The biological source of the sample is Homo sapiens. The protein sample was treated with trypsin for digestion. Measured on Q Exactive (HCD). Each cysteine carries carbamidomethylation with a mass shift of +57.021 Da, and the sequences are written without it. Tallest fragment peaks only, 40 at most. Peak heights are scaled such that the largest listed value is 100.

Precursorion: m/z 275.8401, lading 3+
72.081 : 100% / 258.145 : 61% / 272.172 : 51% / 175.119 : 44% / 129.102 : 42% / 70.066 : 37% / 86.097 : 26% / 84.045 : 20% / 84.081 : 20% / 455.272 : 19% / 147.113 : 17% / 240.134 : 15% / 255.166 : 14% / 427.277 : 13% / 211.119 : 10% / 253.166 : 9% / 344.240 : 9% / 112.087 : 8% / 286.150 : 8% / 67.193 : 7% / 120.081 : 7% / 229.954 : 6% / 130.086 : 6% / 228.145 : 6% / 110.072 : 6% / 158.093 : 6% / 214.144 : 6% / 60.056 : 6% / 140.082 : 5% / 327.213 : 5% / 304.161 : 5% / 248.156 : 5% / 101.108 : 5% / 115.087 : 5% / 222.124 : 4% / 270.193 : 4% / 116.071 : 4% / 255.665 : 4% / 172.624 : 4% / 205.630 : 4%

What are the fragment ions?
175.12 → y1
272.17 → y2
270.19 → b2
327.21 → b3
455.27 → b4
158.09 → y1-NH3
253.17 → b2-NH3
427.28 → a4
70.07 → imm. P
72.08 → imm. V
84.05 → imm. Q-NH3
86.10 → imm. L/I
112.09 → imm. R-NH3

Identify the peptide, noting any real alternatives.
LRGQVPR
Estimated probability: 95%
Also possible: nothing close